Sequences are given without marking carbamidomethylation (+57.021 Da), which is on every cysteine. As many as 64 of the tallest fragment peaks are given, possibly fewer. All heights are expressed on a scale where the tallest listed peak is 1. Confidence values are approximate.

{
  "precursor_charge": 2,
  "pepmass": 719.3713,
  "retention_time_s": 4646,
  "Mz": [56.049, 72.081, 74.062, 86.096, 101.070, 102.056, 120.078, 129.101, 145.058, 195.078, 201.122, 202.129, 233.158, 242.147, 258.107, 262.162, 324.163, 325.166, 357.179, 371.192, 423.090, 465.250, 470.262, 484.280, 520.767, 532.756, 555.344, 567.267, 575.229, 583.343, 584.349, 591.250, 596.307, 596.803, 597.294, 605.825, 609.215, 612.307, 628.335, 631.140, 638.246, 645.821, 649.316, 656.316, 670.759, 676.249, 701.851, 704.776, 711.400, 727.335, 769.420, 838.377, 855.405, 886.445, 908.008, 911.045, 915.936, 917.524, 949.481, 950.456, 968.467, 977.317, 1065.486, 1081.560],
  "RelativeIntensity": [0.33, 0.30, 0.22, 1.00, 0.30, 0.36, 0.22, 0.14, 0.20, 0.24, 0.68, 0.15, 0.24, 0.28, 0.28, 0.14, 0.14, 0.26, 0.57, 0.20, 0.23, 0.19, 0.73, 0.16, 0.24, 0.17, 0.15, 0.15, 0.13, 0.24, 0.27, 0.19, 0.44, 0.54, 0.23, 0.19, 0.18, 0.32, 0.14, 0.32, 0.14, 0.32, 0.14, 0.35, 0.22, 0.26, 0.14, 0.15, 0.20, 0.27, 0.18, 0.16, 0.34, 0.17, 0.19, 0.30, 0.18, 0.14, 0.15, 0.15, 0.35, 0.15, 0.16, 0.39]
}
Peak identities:
| m/z | ion |
|---|---|
| 465.250 | y4+ |
| 612.307 | y5+ +F |
| 727.335 | y6+ +D |
| 855.405 | y7+ +Q |
| 968.467 | y8+ +L |
| 1081.560 | y9+ +L |
| 357.179 | b3+ +VQ(deam)Q |
| 470.262 | b4+ +L |
| 583.343 | b5+ +L |
| 711.400 | b6+ +Q |
| 129.101 | y1-H2O+ |
| 838.377 | y7-NH3+ |
| 950.456 | y8-H2O+ |
| 596.307 | y10-H2O++ |
| 596.803 | y10-NH3++ |
| 201.122 | a2+ |
| 555.344 | a5+ |
| 242.147 | int QL |
| 258.107 | int Q(deam)Q |
| 371.192 | int Q(deam)QL |
| 72.081 | imm V |
| 86.096 | imm L/I |
| 101.070 | imm Q |
Proposed peptide: VQ(deam)QLLQDFFNGK - 0.95
Modifications: deamidation on Q2; Monoisotopic mass: 1436.7300 Da; Error: -1.3 ppm; Matched intensity: 49%; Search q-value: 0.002; Measured neutral mass: 1436.728 Da

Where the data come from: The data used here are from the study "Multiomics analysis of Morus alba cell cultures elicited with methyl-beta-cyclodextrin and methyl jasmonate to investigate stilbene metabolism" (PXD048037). Sample: Morus alba. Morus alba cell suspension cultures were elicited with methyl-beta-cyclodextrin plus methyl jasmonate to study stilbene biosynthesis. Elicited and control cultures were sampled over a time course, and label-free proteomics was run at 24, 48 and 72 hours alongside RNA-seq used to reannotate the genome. Conditions of this sample: material: suspension culture cells; extract: total protein, phenol extraction, tryptic digest; time: 24 h. Enzyme: trypsin. Instrument used: 6550 iFunnel Q-TOF LC/MS. Fragmentation used: CID.